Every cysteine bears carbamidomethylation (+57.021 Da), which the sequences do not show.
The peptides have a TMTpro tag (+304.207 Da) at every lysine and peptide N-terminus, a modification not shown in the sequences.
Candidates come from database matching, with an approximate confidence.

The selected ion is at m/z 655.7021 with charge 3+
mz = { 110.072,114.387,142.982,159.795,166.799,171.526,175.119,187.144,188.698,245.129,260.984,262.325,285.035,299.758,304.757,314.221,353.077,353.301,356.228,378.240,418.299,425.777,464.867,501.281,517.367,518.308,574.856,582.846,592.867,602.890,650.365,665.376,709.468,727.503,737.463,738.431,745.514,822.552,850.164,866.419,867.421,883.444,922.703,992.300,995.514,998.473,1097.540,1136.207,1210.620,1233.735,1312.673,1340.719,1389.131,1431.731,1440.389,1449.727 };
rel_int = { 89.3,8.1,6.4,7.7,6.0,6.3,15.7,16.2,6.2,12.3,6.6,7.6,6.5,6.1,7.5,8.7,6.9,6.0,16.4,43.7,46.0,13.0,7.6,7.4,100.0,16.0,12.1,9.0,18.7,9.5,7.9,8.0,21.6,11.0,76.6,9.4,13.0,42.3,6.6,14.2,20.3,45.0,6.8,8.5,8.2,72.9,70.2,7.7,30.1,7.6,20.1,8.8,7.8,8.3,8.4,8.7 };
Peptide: IVHTLVDW[Dioxidation]FPFVR - fairly high, 90%
Chemical formula: C89[13C]7H142N20[15N]2O22; Theoretical neutral mass: 1964.0845 Da; Mass error: +0.0 ppm; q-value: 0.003; From protein: Transmembrane protein 43 (TMEM43, A0A9F2WBE0); Position in protein: 322-334; Taxon: Python bivittatus; Neutral mass: 1964.084 Da
Interpreted peaks: 517.367 b2, 110.072 imm. H, 737.463 b4-H2O, 998.473 y7, 1097.540 y8, 418.299 b1, 883.444 y6, 378.240 b4²⁺, 1210.620 y9, 518.308 y4, 175.119 y1, 866.419 y6-NH3, 425.777 b5-H2O²⁺, 245.129 int. FP, 665.376 y5, 501.281 y4-NH3

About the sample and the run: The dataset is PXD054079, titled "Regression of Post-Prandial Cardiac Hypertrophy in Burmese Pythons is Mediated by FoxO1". Source species: Python bivittatus. Digest: trypsin. Mass spectrometer used: Q Exactive HF-X. Peaks come from MaxQuant's processed lists, in which most multiply charged fragments are given as 1+.